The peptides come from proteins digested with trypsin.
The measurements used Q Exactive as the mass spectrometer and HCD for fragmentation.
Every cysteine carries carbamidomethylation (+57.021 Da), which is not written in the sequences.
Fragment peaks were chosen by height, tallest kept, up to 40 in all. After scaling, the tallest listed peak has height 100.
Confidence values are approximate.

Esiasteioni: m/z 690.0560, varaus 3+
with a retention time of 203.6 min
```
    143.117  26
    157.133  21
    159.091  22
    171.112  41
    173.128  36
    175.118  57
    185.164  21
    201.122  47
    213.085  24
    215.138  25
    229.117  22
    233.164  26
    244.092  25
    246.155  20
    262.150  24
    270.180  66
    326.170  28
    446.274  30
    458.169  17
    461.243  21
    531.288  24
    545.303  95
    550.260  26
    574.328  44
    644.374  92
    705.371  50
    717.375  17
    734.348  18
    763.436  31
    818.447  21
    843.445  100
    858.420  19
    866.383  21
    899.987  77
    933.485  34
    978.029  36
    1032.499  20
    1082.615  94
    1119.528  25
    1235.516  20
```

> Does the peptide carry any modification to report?
No, nothing to report.

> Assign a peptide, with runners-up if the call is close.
{"LGVLCDSLKPDLIVGIEAR": 0.99}

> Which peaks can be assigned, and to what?
143.117 a2, 171.112 b2, 173.128 int SL-CO, 175.118 y1, 201.122 int SL, 213.085 int PD, 229.117 int DL, 246.155 y2, 270.180 b3, 326.170 int PDL, 545.303 y5, 644.374 y6, 763.436 y14^2, 843.445 y15^2, 899.987 y16^2, 978.029 y18^2, 1082.615 y10

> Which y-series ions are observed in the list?
y1, y2, y5, y6, y10, y14, y15, y16 and y18.